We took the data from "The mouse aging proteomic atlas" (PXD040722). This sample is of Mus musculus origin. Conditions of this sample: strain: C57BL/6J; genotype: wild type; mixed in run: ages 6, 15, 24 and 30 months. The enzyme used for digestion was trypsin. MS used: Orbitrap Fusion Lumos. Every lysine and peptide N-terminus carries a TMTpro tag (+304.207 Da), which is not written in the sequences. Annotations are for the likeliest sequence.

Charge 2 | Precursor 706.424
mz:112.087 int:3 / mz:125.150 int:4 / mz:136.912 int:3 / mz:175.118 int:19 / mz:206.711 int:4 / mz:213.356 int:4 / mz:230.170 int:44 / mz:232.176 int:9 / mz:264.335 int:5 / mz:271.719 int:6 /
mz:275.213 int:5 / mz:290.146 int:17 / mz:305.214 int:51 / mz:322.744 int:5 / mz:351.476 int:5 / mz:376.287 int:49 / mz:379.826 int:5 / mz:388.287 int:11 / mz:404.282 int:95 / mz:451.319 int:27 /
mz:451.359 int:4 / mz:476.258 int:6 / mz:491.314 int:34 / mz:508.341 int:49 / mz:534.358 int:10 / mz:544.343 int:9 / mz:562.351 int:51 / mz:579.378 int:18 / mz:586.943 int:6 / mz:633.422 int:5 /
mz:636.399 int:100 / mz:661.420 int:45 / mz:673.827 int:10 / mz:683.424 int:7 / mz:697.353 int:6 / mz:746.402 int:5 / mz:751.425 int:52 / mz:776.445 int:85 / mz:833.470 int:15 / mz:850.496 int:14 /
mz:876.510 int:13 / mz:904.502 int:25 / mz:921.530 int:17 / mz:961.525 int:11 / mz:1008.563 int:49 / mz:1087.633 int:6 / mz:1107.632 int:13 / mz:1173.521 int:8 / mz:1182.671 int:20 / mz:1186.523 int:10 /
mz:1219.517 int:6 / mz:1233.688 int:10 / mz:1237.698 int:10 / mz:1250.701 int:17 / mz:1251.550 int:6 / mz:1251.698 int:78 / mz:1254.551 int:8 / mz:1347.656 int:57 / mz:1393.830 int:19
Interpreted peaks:
636.399 y4
404.282 b1
776.445 b5
751.425 y5
562.351 b3
305.214 intact tag
1008.563 y8
508.341 y2
376.287 a1
661.420 b4
491.314 b2
451.319 y1
904.502 b7
579.378 y3
921.530 y7
833.470 b6
850.496 y6
876.510 a7
961.525 b8
534.358 a3
544.343 b3-H2O
633.422 a4
Call: VSAVN(deam)GAGK
Conf.: confident, 99%
Modified residues: deamidation on N5; Formula: C49[13C]14H108N12[15N]4O19; Share of listed intensity explained: 64%; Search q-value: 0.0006; Protein: Titin (Ttn, A2ASS6); Position in protein: 30117-30125; Taxon: Mus musculus; Measured neutral mass: 1410.833 Da; Stretches of unproven order: none